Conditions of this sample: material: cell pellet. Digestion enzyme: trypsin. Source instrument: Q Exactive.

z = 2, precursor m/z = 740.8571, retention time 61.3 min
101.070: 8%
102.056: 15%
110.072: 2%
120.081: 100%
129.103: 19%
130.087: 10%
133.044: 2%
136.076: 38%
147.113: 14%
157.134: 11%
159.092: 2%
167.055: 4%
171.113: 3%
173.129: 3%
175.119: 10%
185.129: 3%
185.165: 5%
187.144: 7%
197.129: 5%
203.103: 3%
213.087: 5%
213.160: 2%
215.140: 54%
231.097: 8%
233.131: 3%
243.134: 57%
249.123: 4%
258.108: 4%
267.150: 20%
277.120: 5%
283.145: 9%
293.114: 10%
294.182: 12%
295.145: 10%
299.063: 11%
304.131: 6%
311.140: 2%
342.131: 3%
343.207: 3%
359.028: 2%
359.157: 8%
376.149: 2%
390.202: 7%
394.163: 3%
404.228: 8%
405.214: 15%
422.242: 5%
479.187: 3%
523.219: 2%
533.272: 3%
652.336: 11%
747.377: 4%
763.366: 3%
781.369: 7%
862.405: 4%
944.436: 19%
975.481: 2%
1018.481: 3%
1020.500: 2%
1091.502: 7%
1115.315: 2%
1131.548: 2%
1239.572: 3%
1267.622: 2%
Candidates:
* LEFFYETEQFK (0.99)
Modifications: none; Calculated monoisotopic mass: 1479.6922 Da; Precursor error: +5.0 ppm; Intensity explained: 81%; Bond coverage: 8 of 10
Interpreted peaks:
  147.11 y1
  294.18 y2
  422.24 y3
  652.34 y5
  781.37 y6
  944.44 y7
  1091.50 y8
  243.13 b2
  390.20 b3
  129.10 y1-H2O
  130.09 y1-NH3
  404.23 y3-H2O
  405.21 y3-NH3
  533.27 y4-H2O
  763.37 y6-H2O
  215.14 a2
  203.10 ET-CO internal
  213.09 ET-H2O internal
  231.10 ET internal
  249.12 EF-CO internal
  258.11 EQ internal
  267.15 FF-CO internal
  277.12 EF internal
  283.15 FY-CO internal
  293.11 YE internal
  295.15 FF internal
  311.14 FY internal
  359.16 TEQ internal
  376.15 YET-H2O internal
  394.16 YET internal
  101.07 Q immonium
  102.06 E immonium
  120.08 F immonium
  136.08 Y immonium